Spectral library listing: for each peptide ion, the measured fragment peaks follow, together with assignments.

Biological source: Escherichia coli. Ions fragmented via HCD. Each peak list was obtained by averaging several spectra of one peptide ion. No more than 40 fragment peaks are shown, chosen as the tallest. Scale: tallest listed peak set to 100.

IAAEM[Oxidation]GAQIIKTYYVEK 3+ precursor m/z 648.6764
155.0812	10	?
157.1333	85	a2
169.0969	15	?
173.0917	13	internal-AE-CO
185.1282	100	b2
189.0690	11	?
201.0864	26	internal-AE
240.1339	10	?
256.1651	21	b3
257.1241	12	internal-GAQ
258.1443	26	y2-H2O
272.1235	20	internal-AAE
276.1542	29	y2
282.1808	10	?
303.2186	25	?
329.1485	9	?
370.2080	9	internal-GAQI
375.2218	17	y3
388.1628	8	?
460.1851	5	?
538.2853	16	y4
646.8846	13	?
655.3439	10	?
701.3405	17	?
706.8903	35	y12++
717.8599	7	?
723.2549	8	?
772.4159	51	?
802.3943	22	y6
827.9280	11	?
836.9324	18	?
837.4348	23	b9-CH4SO
872.4505	55	?
907.9677	40	?
930.4910	34	y7
975.5714	11	?
1043.5740	43	y8
1156.6592	29	y9
1284.7137	12	y10
1412.7739	12	y12
ID confidence: confident, 99%

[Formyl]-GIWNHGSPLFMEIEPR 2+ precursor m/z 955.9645
120.0814	19	imm. F
129.1026	21	?
136.0760	22	?
138.0552	21	?
143.1180	28	?
159.0919	100	imm. W
171.1132	37	a2
173.1287	19	?
175.1193	51	y1
183.1498	17	?
197.1290	19	?
201.1238	35	?
208.1091	17	?
229.1185	31	?
242.1503	29	?
246.1273	15	?
255.1462	19	y2-NH3
270.1819	16	?
272.1721	99	y2
300.1554	31	?
381.2152	19	?
385.1871	19	b3
409.2123	16	?
478.2311	19	?
514.3022	16	y4
608.2909	18	?
654.3966	44	?
680.4469	35	?
780.3409	15	b7
781.4961	15	?
874.9867	33	?
921.4556	17	y7
946.5408	26	?
947.0417	37	?
1087.1084	56	?
1131.5900	61	y9
1192.1761	38	?
1218.6221	21	y10
1275.6436	55	y11
1284.7344	32	?
ID confidence: confident, 98%

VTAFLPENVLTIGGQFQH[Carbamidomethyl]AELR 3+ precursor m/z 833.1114
120.0813	100	imm. F
128.1072	13	?
129.1026	21	?
136.0762	19	?
147.1135	17	?
173.0923	18	internal-TA
173.1289	27	a2
175.1195	31	y1
183.1132	71	b2-H2O
183.1499	14	?
186.1240	14	?
191.1182	44	internal-AF-CO
199.1077	17	internal-PE-CO
201.1238	28	b2
219.1130	36	internal-AF
227.1029	29	internal-PE
233.1656	13	internal-FL-CO
254.1503	89	b3-H2O
261.1602	14	internal-FL
272.1617	19	b3
288.2041	25	y2
320.1617	50	internal-TAF
341.1463	82	internal-PEN
391.2361	28	a4
412.2199	34	?
419.2299	15	b4
433.2443	18	internal-TAFL
440.2144	51	internal-PENV
488.2820	13	y4
525.3065	17	?
636.3399	22	?
682.3677	13	y5
763.9112	13	y13++
764.4154	16	y13++ M+1
983.5141	37	y17++
1142.5652	21	y9
1199.5951	82	y10
1312.6749	30	y11
1413.7317	39	y12
1526.8170	22	y13
ID confidence: confident, 98%